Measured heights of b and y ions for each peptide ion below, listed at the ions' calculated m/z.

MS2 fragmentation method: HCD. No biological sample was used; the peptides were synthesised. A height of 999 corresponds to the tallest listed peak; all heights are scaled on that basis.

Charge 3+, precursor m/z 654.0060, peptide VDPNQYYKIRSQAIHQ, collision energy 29
- 147.076:440 y1
- 215.103:400 b2
- 284.135:599 y2
- 420.228:40 y7^2
- 468.257:40 y4
- 476.770:40 y8^2
- 540.817:80 y9^2
- 622.349:200 y10^2
- 683.347:40 y6
- 703.881:360 y11^2
- 767.910:400 y12^2
- 824.931:480 y13^2
- 838.941:80 b14^2
- 839.448:120 y7
- 873.458:999 y14^2
- 907.471:80 b15^2
- 930.971:80 y15^2

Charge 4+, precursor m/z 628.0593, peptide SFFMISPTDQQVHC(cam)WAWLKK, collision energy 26
- 147.113:40 y1
- 235.108:450 b2
- 275.208:40 y2
- 382.176:390 b3
- 388.292:20 y3
- 513.217:170 b4
- 564.792:20 y8^2
- 567.284:10 y13^3
- 574.371:40 y4
- 599.635:899 y14^3
- 614.326:50 y9^2
- 626.301:90 b5
- 628.646:629 y15^3
- 645.408:10 y5
- 666.340:100 y16^3
- 678.356:40 y10^2
- 710.020:70 y17^3
- 713.333:20 b6
- 742.385:110 y11^2
- 759.043:70 y18^3
- 799.898:230 y12^2
- 850.422:240 y13^2
- 898.949:999 y14^2
- 942.465:849 y15^2
- 991.518:50 y7
- 999.007:559 y16^2
- 1064.527:40 y17^2
- 1128.577:10 y8

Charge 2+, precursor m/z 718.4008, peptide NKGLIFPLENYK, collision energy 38
- 147.113:270 y1
- 243.145:529 b2
- 300.167:470 b3
- 310.176:340 y2
- 382.203:20 y6^2
- 385.732:20 b7^2
- 413.251:330 b4
- 424.219:589 y3
- 526.335:100 b5
- 553.262:350 y4
- 661.379:20 y11^2
- 666.346:120 y5
- 673.403:80 b6
- 763.398:999 y6
- 770.456:20 b7
- 910.467:440 y7
- 1012.583:20 b9
- 1023.551:130 y8
- 1136.635:50 y9
- 1193.656:150 y10